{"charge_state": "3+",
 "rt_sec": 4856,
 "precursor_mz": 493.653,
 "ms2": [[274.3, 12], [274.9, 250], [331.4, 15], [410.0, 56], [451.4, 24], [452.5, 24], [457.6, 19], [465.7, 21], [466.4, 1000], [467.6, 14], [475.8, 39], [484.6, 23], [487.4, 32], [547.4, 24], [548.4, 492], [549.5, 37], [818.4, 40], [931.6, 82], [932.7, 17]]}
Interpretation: (+304.21)-ELGTLIPK(+304.21) (high)
Modifications: a TMTpro tag on the N-terminus and a TMTpro tag on K8
Formula: C56[13C]14H121N11[15N]4O18
Calculated mass: 1477.9365 Da
Cleavages seen: 4 of 7
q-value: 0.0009
Neutral mass: 1477.937 Da
Residues the ladder does not order: E1-L2, G3-L5
Peak identities: 274.9 is y2^2; 410.0 is b5^2; 451.4 is y1; 466.4 is b6^2; 547.4 is b2; 548.4 is y2; 549.5 is y2 M+1; 818.4 is b5; 931.6 is b6; 932.7 is y6

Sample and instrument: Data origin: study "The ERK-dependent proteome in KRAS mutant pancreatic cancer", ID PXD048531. Sample origin: Homo sapiens. The study maps ERK-dependent protein and phosphosite changes in KRAS mutant pancreatic cancer cell lines treated with the selective ERK1/2 inhibitor SCH772984 or DMSO for 1 and 24 h. Each cell line forms one TMTpro 16-plex set (quadruplicates per condition and time), fractionated by high-pH reversed phase and analysed for global proteome and Fe-NTA/TiO2-enriched phosphoproteome. Urea lysis, reduction/alkylation, LysC/trypsin digestion, TMTpro 16-plex labelling, high-pH RP fractionation (24 proteome fractions; Fe-NTA then TiO2 phosphoenrichment), nanoLC C18 120 min on Orbitrap Fusion Lumos, SPS-MS3 for proteome, HCD MS2 for phosphoproteome. Conditions of this sample: material: cultured cells; health: pancreatic ductal adenocarcinoma (KRAS mutant); extract: total peptides (global proteome); multiplexed conditions: SCH772984 1 uM vs vehicle (DMSO), 1 h and 24 h; fraction: 16. Cleaved with trypsin. The instrument was Orbitrap Fusion Lumos, and the fragmentation method was CID. Fragment m/z values are accurate only to about 0.5.